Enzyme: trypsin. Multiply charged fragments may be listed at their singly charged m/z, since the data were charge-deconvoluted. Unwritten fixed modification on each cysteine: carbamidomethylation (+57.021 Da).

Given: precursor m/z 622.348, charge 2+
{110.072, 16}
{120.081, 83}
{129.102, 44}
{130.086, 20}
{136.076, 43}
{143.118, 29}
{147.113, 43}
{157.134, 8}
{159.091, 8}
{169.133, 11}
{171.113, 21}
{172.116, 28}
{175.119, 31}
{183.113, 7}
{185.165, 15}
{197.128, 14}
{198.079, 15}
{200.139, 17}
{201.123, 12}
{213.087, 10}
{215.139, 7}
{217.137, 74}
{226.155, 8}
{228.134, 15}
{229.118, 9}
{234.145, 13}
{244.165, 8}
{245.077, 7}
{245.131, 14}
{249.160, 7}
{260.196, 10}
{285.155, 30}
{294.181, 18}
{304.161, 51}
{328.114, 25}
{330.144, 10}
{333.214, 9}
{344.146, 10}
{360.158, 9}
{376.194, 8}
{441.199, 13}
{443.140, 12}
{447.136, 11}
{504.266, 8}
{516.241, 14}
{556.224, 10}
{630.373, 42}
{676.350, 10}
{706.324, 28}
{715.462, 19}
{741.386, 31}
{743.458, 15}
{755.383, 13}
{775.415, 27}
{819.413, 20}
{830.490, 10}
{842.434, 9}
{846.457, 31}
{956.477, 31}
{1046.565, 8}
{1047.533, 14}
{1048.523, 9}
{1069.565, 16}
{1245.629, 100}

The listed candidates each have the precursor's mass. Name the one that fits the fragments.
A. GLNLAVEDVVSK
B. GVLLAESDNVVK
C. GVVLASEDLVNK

Answer: A

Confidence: near certain
Ion assignments: y1-H2O (129.102), y1 (147.113), y8 (846.457), b3 (285.155), a2 (143.118), y7 (775.415), b2 (171.113), y1-NH3 (130.086), y2 (234.145), y6 (676.350), y3 (333.214)